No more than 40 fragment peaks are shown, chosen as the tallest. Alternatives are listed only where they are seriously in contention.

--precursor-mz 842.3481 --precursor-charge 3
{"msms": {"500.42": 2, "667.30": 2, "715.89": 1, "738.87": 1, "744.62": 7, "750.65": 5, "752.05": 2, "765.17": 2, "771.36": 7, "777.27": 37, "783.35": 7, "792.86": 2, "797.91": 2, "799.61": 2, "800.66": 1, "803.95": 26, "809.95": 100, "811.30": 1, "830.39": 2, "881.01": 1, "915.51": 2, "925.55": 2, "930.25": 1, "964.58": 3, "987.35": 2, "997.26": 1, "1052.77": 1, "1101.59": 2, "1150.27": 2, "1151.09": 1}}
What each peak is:
mz,ion
765.17,b12^2
987.35,y15-98^2
1101.59,y17-98^2
964.58,b15-98^2
809.95,prec-98^3
Assignment: KPIDSLRDS(+79.97)RS(+79.97)LS(+79.97)YS(+79.97)PVER, 0.70; KPIDS(+79.97)LRDS(+79.97)RSLS(+79.97)YS(+79.97)PVER, 0.05; KPIDS(+79.97)LRDSRS(+79.97)LS(+79.97)YS(+79.97)PVER, 0.05; something else, 0.20
The fragments leave the site open.

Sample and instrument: Organism: Mus musculus. The sample: material: secondary neurospheres (neural stem cells). The proteins had been digested by trypsin. What were the spectra measured on? LTQ Orbitrap. Expect fragment mass errors of up to 0.5 m/z.